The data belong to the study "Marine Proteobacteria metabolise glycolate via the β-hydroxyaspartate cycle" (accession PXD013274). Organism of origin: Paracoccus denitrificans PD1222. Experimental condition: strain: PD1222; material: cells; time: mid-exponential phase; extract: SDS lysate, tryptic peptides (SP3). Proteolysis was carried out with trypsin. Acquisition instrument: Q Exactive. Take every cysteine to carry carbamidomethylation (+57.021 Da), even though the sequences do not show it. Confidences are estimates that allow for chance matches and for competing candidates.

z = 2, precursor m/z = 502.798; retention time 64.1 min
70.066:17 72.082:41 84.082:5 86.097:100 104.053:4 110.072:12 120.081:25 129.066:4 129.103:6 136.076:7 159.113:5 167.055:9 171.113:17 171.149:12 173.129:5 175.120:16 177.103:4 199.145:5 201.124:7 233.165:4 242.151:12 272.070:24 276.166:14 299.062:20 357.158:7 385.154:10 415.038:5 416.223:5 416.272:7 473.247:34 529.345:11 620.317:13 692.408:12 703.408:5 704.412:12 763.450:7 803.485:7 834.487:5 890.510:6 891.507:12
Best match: LGAAYLAGLR
Chance of being right: 99%
PTMs: none
Formula: C46H77N13O12
Monoisotopic mass: 1003.5815 Da
Explained intensity: 37%
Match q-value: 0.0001
Taxon: Paracoccus denitrificans
Precursor neutral mass: 1003.581 Da
Residues whose order the peaks leave open: L6-L9
Assignments: 175.12 [y1 +R]; 529.35 [y5]; 692.41 [y6 +Y]; 763.45 [y7 +A]; 834.49 [y8 +A]; 891.51 [y9 +G]; 171.11 [b2 +LG]; 242.15 [b3 +A]; 86.10 [imm L/I]; 136.08 [imm Y]